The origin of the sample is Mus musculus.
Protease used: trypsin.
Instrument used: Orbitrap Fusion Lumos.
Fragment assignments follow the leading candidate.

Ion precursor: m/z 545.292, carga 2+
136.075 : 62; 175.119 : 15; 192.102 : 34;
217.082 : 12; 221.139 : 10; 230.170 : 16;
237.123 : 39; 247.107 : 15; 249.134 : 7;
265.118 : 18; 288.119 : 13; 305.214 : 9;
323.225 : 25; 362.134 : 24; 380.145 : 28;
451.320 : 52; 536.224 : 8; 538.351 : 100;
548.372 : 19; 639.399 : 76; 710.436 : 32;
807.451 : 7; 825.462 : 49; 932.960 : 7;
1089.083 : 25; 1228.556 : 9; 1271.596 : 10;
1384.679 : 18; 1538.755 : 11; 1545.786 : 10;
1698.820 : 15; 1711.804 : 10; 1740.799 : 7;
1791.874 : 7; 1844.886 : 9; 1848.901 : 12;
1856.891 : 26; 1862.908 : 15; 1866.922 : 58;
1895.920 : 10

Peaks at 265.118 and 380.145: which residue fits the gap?
The step is 115.027; aspartate (D) has residue mass 115.027 and matches it.

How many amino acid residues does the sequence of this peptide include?
7 amino acid residues.

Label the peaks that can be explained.
- y2, 538.351
- y3, 639.399
- imm. Y, 136.075
- y1, 451.320
- y5, 825.462
- a2, 237.123
- y4, 710.436
- b3, 380.145
- b3-H2O, 362.134
- b2, 265.118
- b2-H2O, 247.107
- TDA internal, 288.119
- TD internal, 217.082
- whole tag, 305.214
- y5-H2O, 807.451

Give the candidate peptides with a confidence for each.
YTDATSK[TMTpro], very high, 99%

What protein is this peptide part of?
DnaJ homolog subfamily C member 3 (Dnajc3, Q91YW3), residues 284 to 290.

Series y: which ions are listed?
y1, y2, y3, y4 and y5.